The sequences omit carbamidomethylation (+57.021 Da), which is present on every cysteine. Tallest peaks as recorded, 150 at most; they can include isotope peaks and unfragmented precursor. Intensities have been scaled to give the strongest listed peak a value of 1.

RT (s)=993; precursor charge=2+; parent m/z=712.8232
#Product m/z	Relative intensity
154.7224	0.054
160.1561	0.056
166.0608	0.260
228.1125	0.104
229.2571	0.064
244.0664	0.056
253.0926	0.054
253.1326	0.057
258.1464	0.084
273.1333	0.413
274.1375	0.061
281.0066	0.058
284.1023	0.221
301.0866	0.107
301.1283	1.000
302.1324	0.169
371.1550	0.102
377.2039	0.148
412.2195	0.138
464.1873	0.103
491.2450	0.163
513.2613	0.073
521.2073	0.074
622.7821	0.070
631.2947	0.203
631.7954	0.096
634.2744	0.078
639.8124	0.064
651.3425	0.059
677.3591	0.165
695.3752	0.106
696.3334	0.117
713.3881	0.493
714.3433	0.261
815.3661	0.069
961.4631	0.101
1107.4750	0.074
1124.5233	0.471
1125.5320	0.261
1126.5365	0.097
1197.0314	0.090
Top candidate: YHYENNINTEK, probability 99%
Modifications: none; Chemical formula: C62H89N17O22; Theoretical neutral mass: 1423.6368 Da; Matched intensity: 54%; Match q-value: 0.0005
Peak labels: b2+ 301.1283 | y9+ 1124.5233 | a2+ 273.1333 | y9+ isotope 1125.5320 | y10++ 631.2947 | b2+ isotope 302.1324 | y4+ 491.2450 | y3+ 377.2039 | b3+ 464.1873 | y8+ 961.4631 | y9+ 2nd isotope 1126.5365 | y10++ isotope 631.7954 | y2-H2O+ 258.1464 | y9-NH3+ 1107.4750 | y10-NH3++ 622.7821 | a2+ isotope 274.1375

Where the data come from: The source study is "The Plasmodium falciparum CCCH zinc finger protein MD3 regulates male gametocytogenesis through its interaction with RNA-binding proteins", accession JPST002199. The enzyme used for digestion was trypsin. Ion dissociation was performed by HCD.